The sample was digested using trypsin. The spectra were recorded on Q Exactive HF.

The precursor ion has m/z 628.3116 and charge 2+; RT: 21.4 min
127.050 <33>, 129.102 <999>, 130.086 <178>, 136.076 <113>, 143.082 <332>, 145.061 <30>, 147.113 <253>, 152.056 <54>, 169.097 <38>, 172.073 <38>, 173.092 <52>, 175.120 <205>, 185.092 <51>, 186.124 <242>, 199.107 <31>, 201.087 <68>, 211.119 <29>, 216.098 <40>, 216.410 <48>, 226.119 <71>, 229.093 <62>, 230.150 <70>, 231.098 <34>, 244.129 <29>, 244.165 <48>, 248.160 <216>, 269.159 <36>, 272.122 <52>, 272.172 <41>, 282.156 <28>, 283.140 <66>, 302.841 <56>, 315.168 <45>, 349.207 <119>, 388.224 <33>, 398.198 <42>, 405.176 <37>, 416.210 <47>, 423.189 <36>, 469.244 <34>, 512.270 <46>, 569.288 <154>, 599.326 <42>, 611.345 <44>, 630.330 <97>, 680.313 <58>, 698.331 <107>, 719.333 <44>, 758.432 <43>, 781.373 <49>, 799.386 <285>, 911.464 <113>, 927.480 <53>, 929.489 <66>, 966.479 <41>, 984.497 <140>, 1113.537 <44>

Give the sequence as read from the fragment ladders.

Precursor: m/z 628.3116; charge: 2+; neutral mass: 1254.609 Da.

The y-ion series, read from the C-terminus, with a start of 19.018 (water plus a proton):
y1 147.113: +128.095 = K
y2 248.160: +101.047 = T
y3 349.207: +101.047 = T
y4 512.270: +163.063 = Y
y5 569.288: +57.018 = G
y6 698.331: +129.043 = E
y7 799.386: +101.055 = T
y8 927.480: +128.094 = K
y9 984.497: +57.017 = G
y10 1113.537: +129.040 = E
From the last y ion to the whole peptide (MH+): 142.08 = maybe A + A

b series read N-terminus first; origin at a proton (1.007):
b2 143.082: +142.075 = maybe A + A
b3 272.122: +129.040 = E

Combined: <gap 142.075>EGKTEGYTTK. These steps give only the mass of each gap.

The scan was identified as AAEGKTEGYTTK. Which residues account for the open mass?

142.075 = AA (calculated 142.074)
Whole peptide: calculated 1254.609 Da, measured 1254.609.

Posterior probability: 0.99
Annotation:
mz,ion
129.102,y1-H2O
130.086,y1-NH3
136.076,immonium Y
143.082,b2
147.113,y1
173.092,int AE-CO
186.124,int GK
201.087,int AE
230.150,y2-H2O
231.098,int TE
244.129,a3
248.160,y2
272.122,b3
349.207,y3
416.210,int EGKT
423.189,int GYTT
512.270,y4
569.288,y5
680.313,y6-H2O
698.331,y6
781.373,y7-H2O
799.386,y7
927.480,y8
966.479,y9-H2O
984.497,y9
1113.537,y10